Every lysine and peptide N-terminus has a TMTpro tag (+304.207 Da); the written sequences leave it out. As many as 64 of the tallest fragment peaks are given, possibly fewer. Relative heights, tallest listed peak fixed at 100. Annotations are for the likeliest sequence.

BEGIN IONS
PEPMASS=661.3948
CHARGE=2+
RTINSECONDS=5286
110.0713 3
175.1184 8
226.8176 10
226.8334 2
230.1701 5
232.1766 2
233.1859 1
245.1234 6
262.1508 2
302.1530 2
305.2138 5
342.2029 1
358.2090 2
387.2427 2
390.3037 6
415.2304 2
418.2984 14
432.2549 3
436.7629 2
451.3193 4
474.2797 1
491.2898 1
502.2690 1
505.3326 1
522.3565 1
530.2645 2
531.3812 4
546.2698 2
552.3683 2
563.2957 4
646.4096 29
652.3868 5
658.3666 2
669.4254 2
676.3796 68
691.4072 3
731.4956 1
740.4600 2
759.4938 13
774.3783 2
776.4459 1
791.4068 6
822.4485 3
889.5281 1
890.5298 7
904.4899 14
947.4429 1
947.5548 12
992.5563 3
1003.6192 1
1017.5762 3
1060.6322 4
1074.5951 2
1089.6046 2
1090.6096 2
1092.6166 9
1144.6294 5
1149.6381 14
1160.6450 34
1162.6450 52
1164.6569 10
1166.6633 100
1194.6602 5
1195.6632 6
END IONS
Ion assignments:
175.1184,y1
245.1234,y2-NH3
262.1508,y2
302.1530,int(IMG)
305.2138,whole tag
342.2029,int(LDI)
358.2090,y3-NH3
390.3037,a1
415.2304,y4-NH3
418.2984,b1
432.2549,y4
531.3812,b2
546.2698,y5-NH3
563.2957,y5
646.4096,b3
652.3868,precursor-H2O++
658.3666,y6-H2O
676.3796,y6
731.4956,a4
759.4938,b4
774.3783,y7-NH3
791.4068,y7
890.5298,b5
904.4899,y8
947.5548,b6
1060.6322,b7
Hits:
* ILDIMGLSR (confidence 99%)
Modifications: only the fixed ones; Formula: C52[13C]7H105N13[15N]2O16S; Calculated monoisotopic mass: 1320.7760 Da; Precursor mass error: -0.7 ppm; Backbone bonds with an ion: 8 of 8; Order not shown by the fragments: none

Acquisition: The proteins were cleaved with trypsin. Instrument for these spectra: Orbitrap Fusion Lumos.